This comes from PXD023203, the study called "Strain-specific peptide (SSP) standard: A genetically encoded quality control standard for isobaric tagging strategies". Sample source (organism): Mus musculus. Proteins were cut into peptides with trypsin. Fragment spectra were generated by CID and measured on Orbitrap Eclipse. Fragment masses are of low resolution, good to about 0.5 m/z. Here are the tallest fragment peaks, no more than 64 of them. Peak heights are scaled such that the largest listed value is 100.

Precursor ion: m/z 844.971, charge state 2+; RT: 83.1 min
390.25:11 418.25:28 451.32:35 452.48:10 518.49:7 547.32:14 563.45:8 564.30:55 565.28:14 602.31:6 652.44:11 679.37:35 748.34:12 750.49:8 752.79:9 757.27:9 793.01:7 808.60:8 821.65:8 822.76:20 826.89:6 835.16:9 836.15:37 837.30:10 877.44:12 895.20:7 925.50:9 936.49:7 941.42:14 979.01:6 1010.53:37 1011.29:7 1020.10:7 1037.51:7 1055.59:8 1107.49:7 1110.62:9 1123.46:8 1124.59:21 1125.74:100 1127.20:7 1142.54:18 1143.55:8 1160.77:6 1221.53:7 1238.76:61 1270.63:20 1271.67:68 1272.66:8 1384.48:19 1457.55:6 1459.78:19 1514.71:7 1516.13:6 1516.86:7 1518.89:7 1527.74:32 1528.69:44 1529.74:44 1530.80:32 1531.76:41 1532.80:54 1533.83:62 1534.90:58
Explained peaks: 390.25 (a1); 418.25 (b1); 451.32 (y1); 452.48 (y1 13C); 547.32 (b2); 564.30 (y2); 565.28 (y2 13C); 679.37 (y3); 748.34 (b4); 836.15 (precursor-18^2); 877.44 (b5-18); 941.42 (y5); 1010.53 (b6); 1037.51 (y6-18); 1055.59 (y6); 1107.49 (b7-18); 1124.59 (y7-18); 1142.54 (y7); 1143.55 (y7 13C); 1221.53 (b8-17); 1271.67 (y8); 1272.66 (y8 13C)
Peptide: (+304.21)-LESNFDDIK(+304.21)
P(correct): 99%
Next best: none in contention
Formula: C63[13C]14H123N13[15N]4O24 | Monoisotopic mass: 1687.9278 Da | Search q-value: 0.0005 | From protein: Dihydropyrimidine dehydrogenase [NADP(+)] (Dpyd, Q8CHR6) | Protein's organism: Mus musculus | Observed mass: 1687.927 Da